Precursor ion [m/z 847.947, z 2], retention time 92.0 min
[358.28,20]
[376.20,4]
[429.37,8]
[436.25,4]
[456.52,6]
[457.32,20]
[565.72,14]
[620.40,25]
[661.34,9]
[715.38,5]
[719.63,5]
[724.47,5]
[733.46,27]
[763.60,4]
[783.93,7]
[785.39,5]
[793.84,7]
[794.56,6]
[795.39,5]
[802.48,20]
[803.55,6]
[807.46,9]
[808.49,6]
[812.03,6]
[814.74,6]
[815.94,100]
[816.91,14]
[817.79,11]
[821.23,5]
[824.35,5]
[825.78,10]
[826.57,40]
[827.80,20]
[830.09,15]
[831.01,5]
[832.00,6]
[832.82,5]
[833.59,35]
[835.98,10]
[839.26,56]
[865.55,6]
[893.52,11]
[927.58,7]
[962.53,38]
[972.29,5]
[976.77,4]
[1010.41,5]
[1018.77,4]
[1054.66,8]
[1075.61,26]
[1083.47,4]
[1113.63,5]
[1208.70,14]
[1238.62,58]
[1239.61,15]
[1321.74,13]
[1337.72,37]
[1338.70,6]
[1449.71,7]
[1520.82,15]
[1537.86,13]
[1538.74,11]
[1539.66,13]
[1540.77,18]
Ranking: {"[TMT6plex]-QVYIC[Carbamidomethyl]SNNIQAR": "99%"}
PTMs: a TMT 6/10/11-plex tag on the N-terminus and carbamidomethylation on C5
Share of listed intensity explained: 47%
From protein: Metalloreductase STEAP2 (Steap2, Q8BWB6)
Species: Mus musculus
Neutral mass: 1693.879 Da
Order taken from the database: S6-N8
Fragment ions:
802.48	y7+
962.53	y8+
1075.61	y9+
1238.62	y10+
1337.72	y11+
358.28	b1+
457.32	b2+
620.40	b3+
733.46	b4+
893.52	b5+
1208.70	b8+
1321.74	b9+
1449.71	b10+
1520.82	b11+
785.39	y7-NH3+
429.37	a2+
865.55	a5+
839.26	prec-H2O++
803.55	y7+ M+1
1239.61	y10+ M+1
1338.70	y11+ M+1

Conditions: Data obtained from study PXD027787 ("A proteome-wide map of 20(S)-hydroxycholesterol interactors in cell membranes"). In terms of species, the sample is from Mus musculus. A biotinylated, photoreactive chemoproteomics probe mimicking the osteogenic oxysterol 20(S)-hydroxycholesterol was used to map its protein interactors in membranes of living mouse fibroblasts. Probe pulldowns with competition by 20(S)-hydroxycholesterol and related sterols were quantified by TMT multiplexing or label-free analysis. Sample conditions: strain: NIH3T3; material: cell lysate; extract: biotinylated 20(S)-hydroxycholesterol probe pulldown; method: TMT6plex labelling, real-time search. Digestion of the proteins employed trypsin. The technique used to fragment the peptides was CID. Fragment m/z values are accurate only to about 0.5.